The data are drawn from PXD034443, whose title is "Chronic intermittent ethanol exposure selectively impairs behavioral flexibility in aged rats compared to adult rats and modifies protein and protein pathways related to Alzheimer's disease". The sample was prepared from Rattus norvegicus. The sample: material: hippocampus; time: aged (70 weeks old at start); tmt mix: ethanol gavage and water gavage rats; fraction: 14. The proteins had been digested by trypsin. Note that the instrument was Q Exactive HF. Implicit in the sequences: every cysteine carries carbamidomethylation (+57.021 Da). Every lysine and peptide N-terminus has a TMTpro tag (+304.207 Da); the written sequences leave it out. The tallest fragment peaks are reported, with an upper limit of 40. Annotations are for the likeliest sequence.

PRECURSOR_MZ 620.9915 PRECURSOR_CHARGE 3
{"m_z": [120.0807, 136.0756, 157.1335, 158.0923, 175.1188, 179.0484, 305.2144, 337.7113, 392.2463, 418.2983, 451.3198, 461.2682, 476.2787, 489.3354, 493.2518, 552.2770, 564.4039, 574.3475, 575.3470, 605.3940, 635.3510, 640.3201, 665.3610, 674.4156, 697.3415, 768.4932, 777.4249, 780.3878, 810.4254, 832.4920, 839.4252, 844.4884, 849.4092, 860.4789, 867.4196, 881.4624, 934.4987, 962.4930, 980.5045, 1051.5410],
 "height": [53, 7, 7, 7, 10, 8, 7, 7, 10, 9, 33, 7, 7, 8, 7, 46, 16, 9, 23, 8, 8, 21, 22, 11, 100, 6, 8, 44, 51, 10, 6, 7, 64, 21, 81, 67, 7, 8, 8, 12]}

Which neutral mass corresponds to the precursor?
1859.953 Da, i.e. (m/z − 1.00728) × 3.

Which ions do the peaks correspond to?
y1 = 175.1188, y4 = 493.2518, y5 = 640.3201, y6 = 697.3415, y7 = 810.4254, y8 = 881.4624, b1 = 392.2463, b2 = 552.2770, b3 = 665.3610, b4 = 780.3878, b5 = 867.4196, b6 = 980.5045, b7 = 1051.5410, y1-17 = 158.0923, b5-18 = 849.4092, b6-18 = 962.4930, a5 = 839.4252, F immonium = 120.0807, intact tag = 305.2144

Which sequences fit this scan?
SCLDSIALGFNFGR
Probability correct: 99%

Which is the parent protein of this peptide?
Microtubule-associated protein 2 (Map2, P15146), residues 710 to 723.

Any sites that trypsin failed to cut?
Zero missed sites.